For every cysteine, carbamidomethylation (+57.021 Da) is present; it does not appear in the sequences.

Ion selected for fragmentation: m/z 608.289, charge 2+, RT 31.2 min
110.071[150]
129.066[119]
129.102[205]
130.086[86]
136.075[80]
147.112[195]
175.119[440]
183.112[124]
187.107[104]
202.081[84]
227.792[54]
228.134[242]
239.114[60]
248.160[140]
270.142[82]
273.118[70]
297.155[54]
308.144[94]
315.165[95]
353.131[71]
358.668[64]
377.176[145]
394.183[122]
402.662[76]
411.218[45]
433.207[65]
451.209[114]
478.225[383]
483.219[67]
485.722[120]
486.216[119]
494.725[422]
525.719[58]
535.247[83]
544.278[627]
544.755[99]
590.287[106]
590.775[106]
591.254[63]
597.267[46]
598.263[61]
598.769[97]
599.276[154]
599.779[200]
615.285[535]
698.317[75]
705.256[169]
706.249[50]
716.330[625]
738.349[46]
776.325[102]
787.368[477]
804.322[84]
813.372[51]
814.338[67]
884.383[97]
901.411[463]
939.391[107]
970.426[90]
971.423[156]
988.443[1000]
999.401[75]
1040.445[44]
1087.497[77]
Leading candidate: GAVSNATHTSDR 99%
Calculated mass: 1214.5640 Da | Share of listed intensity explained: 66% | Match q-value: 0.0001 | Precursor neutral mass: 1214.563 Da | Stretches of unproven order: G1-A2, S10-D11
Matched peaks: immonium H (110.071), b2 (129.066), y1 (175.119), internal VS (187.107), internal SN (202.081), b3 (228.134), internal TH (239.114), y2-NH3 (273.118), b4-H2O (297.155), b4 (315.165), y6++ (358.668), y3 (377.176), y7++ (394.183), y8++ (451.209), y4 (478.225), b6-NH3 (483.219), y9-H2O++ (485.722), y9-NH3++ (486.216), y9++ (494.725), y5-H2O (597.267), y5-NH3 (598.263), precursor-NH3++ (599.779), y5 (615.285), y6-H2O (698.317), y6 (716.330), b8 (738.349), y7 (787.368), y8-NH3 (884.383), y8 (901.411), y9-H2O (970.426), y9-NH3 (971.423), y9 (988.443)

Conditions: The sample was taken from Mus musculus. Cleaved with trypsin. Fragmentation by HCD; spectra measured on Orbitrap Exploris 480.